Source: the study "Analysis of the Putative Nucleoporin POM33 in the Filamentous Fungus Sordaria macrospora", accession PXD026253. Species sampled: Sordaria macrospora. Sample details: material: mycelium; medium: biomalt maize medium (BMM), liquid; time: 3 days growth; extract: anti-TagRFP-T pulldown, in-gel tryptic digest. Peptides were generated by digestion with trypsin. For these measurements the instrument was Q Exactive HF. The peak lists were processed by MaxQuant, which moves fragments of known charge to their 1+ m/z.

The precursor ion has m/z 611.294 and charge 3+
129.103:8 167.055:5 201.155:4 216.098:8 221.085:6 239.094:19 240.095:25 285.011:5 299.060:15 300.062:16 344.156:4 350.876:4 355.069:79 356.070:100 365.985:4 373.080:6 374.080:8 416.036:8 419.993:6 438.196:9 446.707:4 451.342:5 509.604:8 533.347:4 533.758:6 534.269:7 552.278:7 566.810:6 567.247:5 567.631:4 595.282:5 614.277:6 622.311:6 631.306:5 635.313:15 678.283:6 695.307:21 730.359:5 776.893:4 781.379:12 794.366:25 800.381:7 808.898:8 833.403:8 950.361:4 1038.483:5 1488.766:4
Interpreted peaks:
129.103: y1-H2O
438.196: y4
446.707: b8-H2O(2+)
534.269: b5-H2O
552.278: b5
567.247: y5
631.306: y6-CH4SO
635.313: b6-H2O
678.283: y6-NH3
695.307: y6
781.379: b7
794.366: y7
1038.483: b9
Top candidate: AEHTLTQEQVQEM(ox)SGK
ID confidence: very likely, 90%
Not ruled out: none close
Modified residues: oxidation on M13; Calculated mass: 1830.8418 Da; Cleavages seen: 6 of 15; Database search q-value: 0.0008; From protein: Transport protein USO1 (SMACR_09359, A0A8S8ZFR5)